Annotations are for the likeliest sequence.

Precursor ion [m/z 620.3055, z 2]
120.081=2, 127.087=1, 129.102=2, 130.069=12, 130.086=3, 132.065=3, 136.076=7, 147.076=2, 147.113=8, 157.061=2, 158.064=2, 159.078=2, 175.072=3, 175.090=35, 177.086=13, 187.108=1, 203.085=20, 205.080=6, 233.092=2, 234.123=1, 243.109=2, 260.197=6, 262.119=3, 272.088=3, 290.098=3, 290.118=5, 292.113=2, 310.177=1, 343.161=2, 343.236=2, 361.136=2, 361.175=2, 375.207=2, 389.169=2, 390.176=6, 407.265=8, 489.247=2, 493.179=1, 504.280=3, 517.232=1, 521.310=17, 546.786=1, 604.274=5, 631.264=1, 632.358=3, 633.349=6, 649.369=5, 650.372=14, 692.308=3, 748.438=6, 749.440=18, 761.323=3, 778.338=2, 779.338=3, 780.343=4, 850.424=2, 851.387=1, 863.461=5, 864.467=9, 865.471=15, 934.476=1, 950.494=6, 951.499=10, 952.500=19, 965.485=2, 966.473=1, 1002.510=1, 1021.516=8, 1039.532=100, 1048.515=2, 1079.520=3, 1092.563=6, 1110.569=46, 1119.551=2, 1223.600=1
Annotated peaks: [(147.113, "y1"), (260.197, "y2"), (407.265, "y3"), (521.310, "y4"), (649.369, "y5"), (748.438, "y6"), (863.461, "y7"), (950.494, "y8"), (203.085, "b2"), (290.118, "b3"), (129.102, "y1-H2O"), (130.086, "y1-NH3"), (504.280, "y4-NH3"), (175.090, "a2"), (262.119, "a3"), (272.088, "internal-SSD-H2O"), (290.098, "internal-SSD"), (343.161, "internal-DVQ"), (361.136, "internal-ASSD"), (389.169, "internal-SSDV"), (390.176, "internal-QNF"), (489.247, "internal-VQNF"), (120.081, "immonium F")]
Match: MASSDVQNFIK [0.99]
PTMs: none | Formula: C53H86N14O18S | Monoisotopic mass: 1238.5965 Da | Share of listed intensity explained: 30% | Bond coverage: 9 of 10 | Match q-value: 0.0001 | Precursor neutral mass: 1238.596 Da | Order not fixed by the main ion series: M1-A2

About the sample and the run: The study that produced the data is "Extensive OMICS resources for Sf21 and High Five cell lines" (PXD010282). The study's record names Spodoptera frugiperda and Trichoplusia ni. Experimental condition: strain: High Five; material: cells; extract: tryptic peptides, high pH reversed-phase prefractionated; method: MaxQuant Andromeda peak list, HCD FTMS. Digested with trypsin. Note that fragments of known charge are reported as if singly charged.